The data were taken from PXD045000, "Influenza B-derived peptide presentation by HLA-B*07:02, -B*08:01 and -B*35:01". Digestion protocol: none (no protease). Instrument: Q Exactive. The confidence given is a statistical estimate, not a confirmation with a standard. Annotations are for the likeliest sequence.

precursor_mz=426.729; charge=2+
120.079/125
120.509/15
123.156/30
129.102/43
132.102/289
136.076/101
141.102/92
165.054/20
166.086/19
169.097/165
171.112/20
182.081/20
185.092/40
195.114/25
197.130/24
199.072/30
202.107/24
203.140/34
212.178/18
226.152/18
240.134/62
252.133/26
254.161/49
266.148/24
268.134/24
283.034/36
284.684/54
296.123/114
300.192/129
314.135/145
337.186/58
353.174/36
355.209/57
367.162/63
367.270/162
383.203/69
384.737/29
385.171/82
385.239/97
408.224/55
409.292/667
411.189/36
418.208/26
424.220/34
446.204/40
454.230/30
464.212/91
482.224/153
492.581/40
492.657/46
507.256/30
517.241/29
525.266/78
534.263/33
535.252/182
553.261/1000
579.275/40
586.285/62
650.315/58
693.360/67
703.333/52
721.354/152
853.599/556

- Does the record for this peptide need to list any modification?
  No.

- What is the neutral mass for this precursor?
  851.443 Da, obtained as 2 × (m/z − 1.00728).

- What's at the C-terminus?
  L/I (leucine or isoleucine).

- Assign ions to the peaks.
  b6 553.26; y1 132.10; b6-18 535.25; b2 169.10; int(PAPSE) 482.22; b8 721.35; int(PSE) 314.14; y3 300.19; int(PSE-18) 296.12; a2 141.10; int(APSE) 385.17; a6 525.27; a8 693.36; b3 240.13; b7 650.32; b4 337.19; int(PAPSEP) 579.28; int(PSEP) 411.19; b5 424.22; y2 203.14; int(PAP) 266.15

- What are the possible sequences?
  APAPSEPAL
Match probability: 0.98
Other contenders: none